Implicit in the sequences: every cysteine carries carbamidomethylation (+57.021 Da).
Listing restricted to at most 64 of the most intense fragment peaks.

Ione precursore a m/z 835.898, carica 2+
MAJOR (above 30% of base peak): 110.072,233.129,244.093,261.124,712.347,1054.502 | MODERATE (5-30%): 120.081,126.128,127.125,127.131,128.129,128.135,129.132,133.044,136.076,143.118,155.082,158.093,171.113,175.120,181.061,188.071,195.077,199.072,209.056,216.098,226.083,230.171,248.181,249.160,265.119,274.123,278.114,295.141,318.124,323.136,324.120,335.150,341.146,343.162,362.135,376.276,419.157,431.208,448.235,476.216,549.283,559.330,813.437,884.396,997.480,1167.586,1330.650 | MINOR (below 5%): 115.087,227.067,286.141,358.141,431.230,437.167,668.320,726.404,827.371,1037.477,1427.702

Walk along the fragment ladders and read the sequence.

A precursor at m/z 835.898 with charge 2+ means a neutral mass of 1669.781 Da.

Starting from water plus a proton (19.018), the y series reads from the C-terminus:
y1 175.120: +156.102 = R
y2 335.150: +160.030 = C(+57.02)
y3 448.235: +113.085 = L/I
y4 549.283: +101.048 = T
y5 712.347: +163.064 = Y
y6 827.371: +115.024 = perhaps D
y7 884.396: +57.025 = G
y8 997.480: +113.084 = L/I
y9 1054.502: +57.022 = G
y10 1167.586: +113.084 = L/I
y11 1330.650: +163.064 = Y
y12 1427.702: +97.052 = P
Subtracting the last y ion from MH+: 243.09 = maybe D + Q, or E + N, or G + W; order not shown

b fragments, read from the N-terminus, starting with one proton (1.007):
b2 244.093: +243.086 = maybe D + Q, or E + N, or G + W; order not shown
b3 341.146: +97.053 = P

Reading, N- to C-terminus: {243.086}PYLGLG{115.024}YTLCR (unresolved stretches are given as masses). Leu and Ile weigh the same, so both are written L.

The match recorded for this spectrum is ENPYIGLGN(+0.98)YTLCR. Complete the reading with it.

The gap of 243.086 is EN, calculated 243.086.
The gap of 115.024 is N(+0.98), calculated 115.027.
Peptide mass: 1669.777 Da (calculated).

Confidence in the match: 0.99
Ions assigned: {"y1": 175.120, "y2": 335.150, "y3": 448.235, "y4": 549.283, "y5": 712.347, "y6": 827.371, "y7": 884.396, "y8": 997.480, "y9": 1054.502, "y10": 1167.586, "y11": 1330.650, "y12": 1427.702, "b2": 244.093, "b3": 341.146, "y1-17": 158.093, "y2-17": 318.124, "y3-17": 431.208, "y9-17": 1037.477, "b2-18": 226.083, "b2-17": 227.067, "b3-18": 323.136, "b3-17": 324.120, "a2": 216.098, "IG-28 internal": 143.118, "IG internal": 171.113, "PY-28 internal": 233.129, "PY internal": 261.124, "YT internal": 265.119, "LC internal": 274.123, "LGN(+0.98) internal": 286.141, "GLGN(+0.98) internal": 343.162, "PYIG internal": 431.230, "GN(+0.98)YT internal": 437.167, "imm(C(cam))": 133.044, "imm(Y)": 136.076}